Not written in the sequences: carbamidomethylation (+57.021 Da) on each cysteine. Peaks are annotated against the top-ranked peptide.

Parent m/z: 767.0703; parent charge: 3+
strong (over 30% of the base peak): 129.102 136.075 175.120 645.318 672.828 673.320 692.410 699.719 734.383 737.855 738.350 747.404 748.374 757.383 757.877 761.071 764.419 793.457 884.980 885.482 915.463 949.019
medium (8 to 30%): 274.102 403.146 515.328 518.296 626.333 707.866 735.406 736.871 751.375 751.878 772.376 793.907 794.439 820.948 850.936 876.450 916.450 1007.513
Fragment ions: 136.075 is Imm-Y | 175.120 is y1 | 274.102 is b3 | 403.146 is b4 | 518.296 is y9^2+ | 626.333 is y11^2+ | 692.410 is y6 | 707.866 is y12^2+ | 761.071 is precursor-H2O^3+ | 764.419 is y13^2+ | 772.376 is b7 | 793.457 is y7 | 820.948 is y14^2+ | 884.980 is y15^2+ | 885.482 is b8 | 949.019 is y16^2+
Suggested sequence: SDAEKQLLYSENKTGSFLIR
Estimated confidence: high
Next best: none close
Modified residues: none
Molecular formula: C101H163N27O34
Calculated mass: 2298.1856 Da
Error: +1.5 ppm
Matched intensity: 42%
Bonds covered: 11 of 19
Protein: Tyrosine-protein kinase FRK (FRK, P42685)
Position in protein: 124-143
Taxon: Homo sapiens
Residues the ladder does not order: S1-A3, S10-E11, N12-K13, G15-I19

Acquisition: The sample is from Homo sapiens. Sample details: material: cultured breast cancer cells; fraction: 01. Proteolysis was carried out with trypsin. These are HCD spectra.